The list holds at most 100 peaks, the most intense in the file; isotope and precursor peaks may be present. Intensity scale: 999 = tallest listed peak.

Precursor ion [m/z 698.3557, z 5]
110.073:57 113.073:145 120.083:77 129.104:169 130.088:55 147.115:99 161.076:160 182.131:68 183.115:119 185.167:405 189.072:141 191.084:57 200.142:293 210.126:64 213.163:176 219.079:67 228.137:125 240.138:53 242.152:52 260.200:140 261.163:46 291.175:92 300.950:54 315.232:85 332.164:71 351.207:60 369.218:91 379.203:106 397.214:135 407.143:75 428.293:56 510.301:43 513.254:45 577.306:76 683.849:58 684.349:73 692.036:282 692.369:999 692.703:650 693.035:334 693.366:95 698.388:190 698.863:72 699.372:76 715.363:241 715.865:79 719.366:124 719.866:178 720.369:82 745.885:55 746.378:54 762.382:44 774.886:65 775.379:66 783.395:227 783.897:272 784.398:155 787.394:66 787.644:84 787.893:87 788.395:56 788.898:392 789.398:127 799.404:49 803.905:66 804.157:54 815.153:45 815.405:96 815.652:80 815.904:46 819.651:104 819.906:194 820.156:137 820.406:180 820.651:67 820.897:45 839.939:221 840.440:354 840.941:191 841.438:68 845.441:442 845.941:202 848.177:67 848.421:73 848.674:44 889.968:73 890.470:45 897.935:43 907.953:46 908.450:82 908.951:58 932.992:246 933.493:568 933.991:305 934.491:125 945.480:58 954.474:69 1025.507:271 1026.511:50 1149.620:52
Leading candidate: VLETFDQEKIDYIVHQMAM[+15.9949]AGLDQHMPLAK (very weak) / VLETFDQEKIDYIVHQMAMAGLDQHM[+15.9949]PLAK (very weak) / VLETFDQEKIDYIVHQM[+15.9949]AMAGLDQHMPLAK (very weak)
The site of the modification is ambiguous.
Assigned peaks (top candidate):
110.073 → Imm-H
120.083 → Imm-F
129.104 → y1-H2O+
130.088 → y1-NH3+
147.115 → y1+
185.167 → a2+
200.142 → y2-H2O+
213.163 → b2+
428.293 → y4+
762.382 → y20+++
815.405 → b7-H2O+
820.897 → y15-NH3++
897.935 → y16++

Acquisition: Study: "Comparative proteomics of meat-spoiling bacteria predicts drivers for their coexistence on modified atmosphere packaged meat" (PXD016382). The sample: material: bacterial cells; medium: meat simulation medium; time: exponential growth phase. Enzyme used for proteolysis: trypsin. The mass spectrometer used was Q Exactive HF-X, with HCD as the fragmentation method.